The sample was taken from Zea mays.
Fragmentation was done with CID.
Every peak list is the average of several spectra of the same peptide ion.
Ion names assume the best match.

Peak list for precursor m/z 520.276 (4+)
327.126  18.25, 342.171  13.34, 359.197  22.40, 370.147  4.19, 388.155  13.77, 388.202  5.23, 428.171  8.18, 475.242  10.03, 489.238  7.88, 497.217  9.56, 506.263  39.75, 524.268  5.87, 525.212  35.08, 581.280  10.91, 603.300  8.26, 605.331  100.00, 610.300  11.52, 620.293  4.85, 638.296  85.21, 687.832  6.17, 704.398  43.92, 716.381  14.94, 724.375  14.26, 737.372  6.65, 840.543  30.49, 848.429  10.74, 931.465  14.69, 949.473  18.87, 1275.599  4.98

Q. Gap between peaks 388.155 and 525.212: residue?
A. The peaks are 137.057 apart, matching histidine (H) with residue mass 137.059.

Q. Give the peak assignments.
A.
359.197  y3
506.263  y4
605.331  y5
704.398  y6
388.155  b3
525.212  b4
638.296  b5
848.429  b7
949.473  b8
475.242  b8++
581.280  b10++
1275.599  b11
687.832  b12++
737.372  b13++
342.171  y3-NH3
489.238  y4-NH3
370.147  b3-H2O
931.465  b8-H2O
497.217  a4
610.300  a5
327.126  internal PDN
388.202  internal HHI
428.171  internal TPDN
524.268  internal PLTPD

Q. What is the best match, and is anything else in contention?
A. SYHHIPLTPDNVVVFPSR
Confidence: secure

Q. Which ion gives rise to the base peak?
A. At m/z 605.331 the ion is y5, which denotes the last 5 residues (VFPSR), charge 1+.

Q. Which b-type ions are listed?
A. b3, b4, b5, b7, b8, b10, b11, b12 and b13.

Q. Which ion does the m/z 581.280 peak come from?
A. The peak at m/z 581.280 is b10++: the first 10 residues (SYHHIPLTPD), charge 2+.

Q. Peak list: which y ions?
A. y3, y4, y5 and y6.